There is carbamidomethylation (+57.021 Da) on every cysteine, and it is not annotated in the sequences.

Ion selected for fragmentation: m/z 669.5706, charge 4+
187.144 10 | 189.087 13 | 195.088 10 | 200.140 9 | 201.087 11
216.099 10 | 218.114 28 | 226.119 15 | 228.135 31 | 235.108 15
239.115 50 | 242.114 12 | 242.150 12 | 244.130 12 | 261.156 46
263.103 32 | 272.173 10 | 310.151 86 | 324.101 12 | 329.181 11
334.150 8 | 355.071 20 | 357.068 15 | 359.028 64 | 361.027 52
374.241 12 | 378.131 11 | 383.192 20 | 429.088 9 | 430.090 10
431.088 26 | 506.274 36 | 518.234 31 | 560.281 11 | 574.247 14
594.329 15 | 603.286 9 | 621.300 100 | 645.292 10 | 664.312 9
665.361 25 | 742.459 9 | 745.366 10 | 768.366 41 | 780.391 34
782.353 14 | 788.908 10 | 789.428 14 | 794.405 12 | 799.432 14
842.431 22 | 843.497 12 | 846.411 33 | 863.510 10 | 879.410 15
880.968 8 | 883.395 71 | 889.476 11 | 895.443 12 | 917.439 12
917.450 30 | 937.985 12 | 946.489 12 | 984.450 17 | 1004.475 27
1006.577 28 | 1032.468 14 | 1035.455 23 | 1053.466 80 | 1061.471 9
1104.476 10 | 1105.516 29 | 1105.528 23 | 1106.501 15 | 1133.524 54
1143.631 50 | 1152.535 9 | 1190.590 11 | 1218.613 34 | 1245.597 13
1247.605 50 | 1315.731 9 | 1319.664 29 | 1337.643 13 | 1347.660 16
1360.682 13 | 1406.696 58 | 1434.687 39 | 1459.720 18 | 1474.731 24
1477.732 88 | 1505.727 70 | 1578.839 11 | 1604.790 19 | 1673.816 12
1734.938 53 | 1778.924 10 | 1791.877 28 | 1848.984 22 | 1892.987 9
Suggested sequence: THAPVDFDTSVAS[Formyl]TITSHDAGYINK (0.40) / THAPVDFDTSVAST[Formyl]ITSHDAGYINK (0.25) / THAPVDFDTSVASTIT[Formyl]SHDAGYINK (0.10) / THAPVDFDTSVASTITS[Formyl]HDAGYINK (0.05) / other (0.20)
The fragments leave the site open.
Observed mass: 2674.253 Da
Annotation (best match): internal TS = 189.087, internal IN-CO = 200.140, internal IN = 228.135, internal DF-CO = 235.108, b2 = 239.115, y2-NH3 = 244.130, y2 = 261.156, internal DF = 263.103, b3 = 310.151, y3 = 374.241, internal DFD = 378.131, internal APVD = 383.192, b5 = 506.274, internal PVDFD = 574.247, y5 = 594.329, b6-H2O = 603.286, b6 = 621.300, y6 = 665.361, b7 = 768.366, y7 = 780.391, y16++ = 846.411, b8 = 883.395, y8 = 917.450, b9 = 984.450, y9 = 1004.475, b20-H2O++ = 1032.468, b10-H2O = 1053.466, y10 = 1105.528, b11-H2O = 1152.535, y11 = 1218.613, y12 = 1319.664, y13 = 1434.687, y14 = 1505.727, y15 = 1604.790, y16-H2O = 1673.816

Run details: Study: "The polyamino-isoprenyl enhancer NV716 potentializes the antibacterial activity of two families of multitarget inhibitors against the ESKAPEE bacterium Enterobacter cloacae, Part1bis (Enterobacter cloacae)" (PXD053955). The origin of the sample is Enterobacter cloacae. Sample conditions: strain: ATCC 23355; material: cell lysate; extract: streptavidin enrichment of click-labelled proteins. Digestion enzyme: trypsin. Note that the instrument was Q Exactive Plus. Processing: isotope clusters collapsed and converted to charge 1; other peaks left as measured.